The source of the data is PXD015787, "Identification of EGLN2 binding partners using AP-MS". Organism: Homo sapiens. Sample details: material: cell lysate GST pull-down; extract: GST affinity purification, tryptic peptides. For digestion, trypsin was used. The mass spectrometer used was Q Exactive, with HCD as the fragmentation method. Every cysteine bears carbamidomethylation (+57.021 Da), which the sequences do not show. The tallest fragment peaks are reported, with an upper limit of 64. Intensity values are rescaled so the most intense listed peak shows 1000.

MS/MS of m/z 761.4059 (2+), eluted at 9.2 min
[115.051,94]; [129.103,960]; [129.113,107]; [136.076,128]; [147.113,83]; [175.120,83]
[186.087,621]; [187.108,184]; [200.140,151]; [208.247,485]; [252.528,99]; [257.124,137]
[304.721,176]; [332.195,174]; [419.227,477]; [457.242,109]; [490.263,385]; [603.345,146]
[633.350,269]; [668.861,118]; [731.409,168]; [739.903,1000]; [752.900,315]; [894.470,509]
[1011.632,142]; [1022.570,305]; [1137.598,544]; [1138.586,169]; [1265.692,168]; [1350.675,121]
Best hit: [+43.0058]-AAAKDKYQLASGQK
How sure: likely
Fragment annotation: {"y(1)-H2O": 129.103, "b(2)": 186.087, "y(10)": 1137.598, "y(8)": 894.470, "y(4)": 419.227, "y(5)": 490.263, "precursor-NH3++": 752.900, "y(9)": 1022.570, "y(11)++": 633.350, "y(3)": 332.195, "y(7)": 731.409, "y(11)": 1265.692, "internal AK": 200.140, "y(6)": 603.345, "b(3)": 257.124, "Y immonium": 136.076, "y(12)++": 668.861, "b(1)": 115.051, "y(1)": 147.113}